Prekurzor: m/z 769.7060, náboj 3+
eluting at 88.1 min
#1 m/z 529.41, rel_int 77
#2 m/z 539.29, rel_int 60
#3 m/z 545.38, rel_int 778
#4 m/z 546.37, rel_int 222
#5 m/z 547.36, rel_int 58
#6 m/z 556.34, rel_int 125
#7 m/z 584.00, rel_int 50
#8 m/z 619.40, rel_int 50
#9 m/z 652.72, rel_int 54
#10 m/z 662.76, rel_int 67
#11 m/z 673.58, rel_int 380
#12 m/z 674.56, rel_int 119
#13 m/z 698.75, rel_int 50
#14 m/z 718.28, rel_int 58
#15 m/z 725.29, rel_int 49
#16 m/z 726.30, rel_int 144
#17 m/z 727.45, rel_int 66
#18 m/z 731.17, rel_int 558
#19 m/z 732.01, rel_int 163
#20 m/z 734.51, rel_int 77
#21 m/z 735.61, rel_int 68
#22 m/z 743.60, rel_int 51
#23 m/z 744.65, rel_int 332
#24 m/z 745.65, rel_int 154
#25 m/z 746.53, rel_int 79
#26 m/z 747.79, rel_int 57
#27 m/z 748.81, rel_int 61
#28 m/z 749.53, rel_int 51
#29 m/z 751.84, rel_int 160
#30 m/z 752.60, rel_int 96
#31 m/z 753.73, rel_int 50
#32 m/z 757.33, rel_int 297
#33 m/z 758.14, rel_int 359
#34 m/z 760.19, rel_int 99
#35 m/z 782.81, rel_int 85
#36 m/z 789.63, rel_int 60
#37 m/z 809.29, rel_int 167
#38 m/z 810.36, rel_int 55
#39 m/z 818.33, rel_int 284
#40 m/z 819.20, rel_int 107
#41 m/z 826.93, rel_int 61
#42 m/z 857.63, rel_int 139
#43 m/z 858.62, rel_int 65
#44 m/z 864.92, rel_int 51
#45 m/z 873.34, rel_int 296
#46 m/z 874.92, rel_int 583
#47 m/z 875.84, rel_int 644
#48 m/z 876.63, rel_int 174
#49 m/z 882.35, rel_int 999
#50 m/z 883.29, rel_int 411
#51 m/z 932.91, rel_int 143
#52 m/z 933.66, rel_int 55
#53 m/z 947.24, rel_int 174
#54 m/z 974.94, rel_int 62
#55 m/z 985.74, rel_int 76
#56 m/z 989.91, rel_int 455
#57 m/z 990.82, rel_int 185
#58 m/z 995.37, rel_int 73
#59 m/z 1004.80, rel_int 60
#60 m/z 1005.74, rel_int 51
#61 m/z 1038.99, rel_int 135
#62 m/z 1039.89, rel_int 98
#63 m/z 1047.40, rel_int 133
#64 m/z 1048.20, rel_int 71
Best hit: TEEAEKTPVGSC(+71.04)FLAQPESGR
Probability: 70%
Measured neutral mass: 2306.096 Da
Marked peaks:
mz,ion
545.38,y5
546.37,y5 iso1
673.58,y6
674.56,y6 iso1
726.30,b13++
744.65,y7
745.65,y7 iso1
760.19,y14++
782.81,b14++
789.63,b7
809.29,b15-H2O++
818.33,b15++
857.63,y8
858.62,y8 iso1
874.92,y16++
882.35,b16++
985.74,b9
1004.80,y9

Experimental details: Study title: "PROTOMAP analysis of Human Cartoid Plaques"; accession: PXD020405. The sample was taken from Homo sapiens. Recorded for this sample: material: carotid atherosclerotic plaque tissue; clinical group: carotid atherosclerosis; method: SDS-PAGE in-gel tryptic digest, label-free LC-MS/MS; fraction: gel band 4. Enzyme: trypsin. Fragmentation = CID. The fragment scans are low resolution (about ±0.5 m/z).